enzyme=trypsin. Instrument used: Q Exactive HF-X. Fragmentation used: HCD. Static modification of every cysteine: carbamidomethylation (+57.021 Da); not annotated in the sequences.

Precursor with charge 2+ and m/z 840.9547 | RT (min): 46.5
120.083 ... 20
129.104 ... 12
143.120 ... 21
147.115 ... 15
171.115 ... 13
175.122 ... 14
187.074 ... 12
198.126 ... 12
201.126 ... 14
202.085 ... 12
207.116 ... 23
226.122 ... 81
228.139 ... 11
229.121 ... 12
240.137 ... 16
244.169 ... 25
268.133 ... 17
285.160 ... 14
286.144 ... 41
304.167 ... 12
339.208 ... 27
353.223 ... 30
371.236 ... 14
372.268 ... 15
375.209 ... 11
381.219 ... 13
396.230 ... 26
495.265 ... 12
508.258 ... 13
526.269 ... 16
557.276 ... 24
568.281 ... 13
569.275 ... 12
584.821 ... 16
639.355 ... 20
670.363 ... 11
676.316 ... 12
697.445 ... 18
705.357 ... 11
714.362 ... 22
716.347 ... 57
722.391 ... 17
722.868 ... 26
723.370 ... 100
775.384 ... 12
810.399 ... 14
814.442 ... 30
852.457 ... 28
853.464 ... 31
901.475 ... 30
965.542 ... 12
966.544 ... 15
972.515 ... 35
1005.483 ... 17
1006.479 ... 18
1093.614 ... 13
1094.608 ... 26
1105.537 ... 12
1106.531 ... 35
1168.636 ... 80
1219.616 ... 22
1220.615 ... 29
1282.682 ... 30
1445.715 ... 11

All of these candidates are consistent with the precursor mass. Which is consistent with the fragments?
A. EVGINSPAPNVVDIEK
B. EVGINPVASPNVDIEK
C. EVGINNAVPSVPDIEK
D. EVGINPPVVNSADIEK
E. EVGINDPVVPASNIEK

EVGINPVASPNVDIEK, listed as B. Looking at matched b and y ions, we get 6 for A, 9 for B, 6 for C, 6 for D and 6 for E.

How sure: 99%
Assigned peaks: 1168.636 is y(11); 286.144 is b(3); 972.515 is y(9); 901.475 is y(8); 1282.682 is y(12); 814.442 is y(7); 268.133 is b(3)-H2O; 584.821 is y(11)++; 147.115 is y(1); 371.236 is y(3)-H2O; 285.160 is int(GIN); 201.126 is a(2); 381.219 is b(4)-H2O; 129.104 is y(1)-H2O; 495.265 is b(5)-H2O; 229.121 is b(2)